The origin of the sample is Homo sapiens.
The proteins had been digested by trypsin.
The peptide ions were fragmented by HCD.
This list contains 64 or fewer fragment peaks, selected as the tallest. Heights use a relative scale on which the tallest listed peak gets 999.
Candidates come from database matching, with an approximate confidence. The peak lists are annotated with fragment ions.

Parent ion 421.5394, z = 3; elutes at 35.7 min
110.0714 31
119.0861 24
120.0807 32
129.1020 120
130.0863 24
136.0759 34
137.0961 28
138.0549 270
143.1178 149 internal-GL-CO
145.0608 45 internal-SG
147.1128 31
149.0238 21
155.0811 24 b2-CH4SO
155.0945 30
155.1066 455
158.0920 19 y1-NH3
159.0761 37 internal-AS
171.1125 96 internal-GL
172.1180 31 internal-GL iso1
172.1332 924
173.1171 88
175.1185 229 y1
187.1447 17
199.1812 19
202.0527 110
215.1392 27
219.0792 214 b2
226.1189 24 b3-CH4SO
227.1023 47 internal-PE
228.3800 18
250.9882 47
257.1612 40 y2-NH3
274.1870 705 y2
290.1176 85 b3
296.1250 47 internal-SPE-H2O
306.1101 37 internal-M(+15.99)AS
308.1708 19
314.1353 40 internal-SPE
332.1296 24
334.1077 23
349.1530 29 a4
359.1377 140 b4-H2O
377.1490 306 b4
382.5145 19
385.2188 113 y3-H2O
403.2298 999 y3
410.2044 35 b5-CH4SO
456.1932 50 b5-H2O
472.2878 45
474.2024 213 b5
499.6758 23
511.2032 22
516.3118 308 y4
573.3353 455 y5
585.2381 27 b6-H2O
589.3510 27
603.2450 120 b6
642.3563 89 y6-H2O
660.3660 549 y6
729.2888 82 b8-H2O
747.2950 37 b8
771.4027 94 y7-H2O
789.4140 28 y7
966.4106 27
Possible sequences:
1. AM(+15.99)ASPESGLEVR | 99%
Modifications: oxidation on M2
Chemical formula: C51H87N15O20S
Species: Homo sapiens
Neutral mass: 1261.596 Da
Stretches of unproven order: A1-M2